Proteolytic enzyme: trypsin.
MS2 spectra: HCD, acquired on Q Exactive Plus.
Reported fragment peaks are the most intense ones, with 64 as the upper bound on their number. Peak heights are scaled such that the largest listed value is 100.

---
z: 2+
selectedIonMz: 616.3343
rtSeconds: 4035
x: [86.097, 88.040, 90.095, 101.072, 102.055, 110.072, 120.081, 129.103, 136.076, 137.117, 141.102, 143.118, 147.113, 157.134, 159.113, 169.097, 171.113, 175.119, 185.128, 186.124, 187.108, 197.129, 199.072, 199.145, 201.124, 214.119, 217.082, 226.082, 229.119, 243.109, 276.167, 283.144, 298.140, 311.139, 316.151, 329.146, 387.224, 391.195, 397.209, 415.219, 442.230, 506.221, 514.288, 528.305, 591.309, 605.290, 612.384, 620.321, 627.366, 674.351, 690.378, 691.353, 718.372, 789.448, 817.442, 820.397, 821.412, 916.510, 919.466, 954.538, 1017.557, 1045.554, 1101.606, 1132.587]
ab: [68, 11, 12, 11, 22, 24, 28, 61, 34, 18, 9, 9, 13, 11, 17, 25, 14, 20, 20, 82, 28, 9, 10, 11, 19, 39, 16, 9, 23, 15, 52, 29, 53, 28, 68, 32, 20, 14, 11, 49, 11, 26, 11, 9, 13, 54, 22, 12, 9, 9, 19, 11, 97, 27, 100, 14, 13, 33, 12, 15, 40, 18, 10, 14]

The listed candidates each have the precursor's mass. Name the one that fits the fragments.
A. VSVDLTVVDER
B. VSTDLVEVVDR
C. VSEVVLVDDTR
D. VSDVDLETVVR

Answer: C, VSEVVLVDDTR.

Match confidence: confident
Assignments:
ion	m/z
imm L/I	86.097
imm D	88.040
imm E	102.055
a2	159.113
b2-H2O	169.097
y1	175.119
b2	187.108
int SE-H2O	199.072
int VV	199.145
int EV-CO	201.124
int SE	217.082
int EV	229.119
y2	276.167
b3-H2O	298.140
b3	316.151
a4	387.224
y3	391.195
b4-H2O	397.209
b4	415.219
y4	506.221
b5	514.288
y5	605.290
b6	627.366
y6	718.372
y7	817.442
y8	916.510
y9	1045.554
y10	1132.587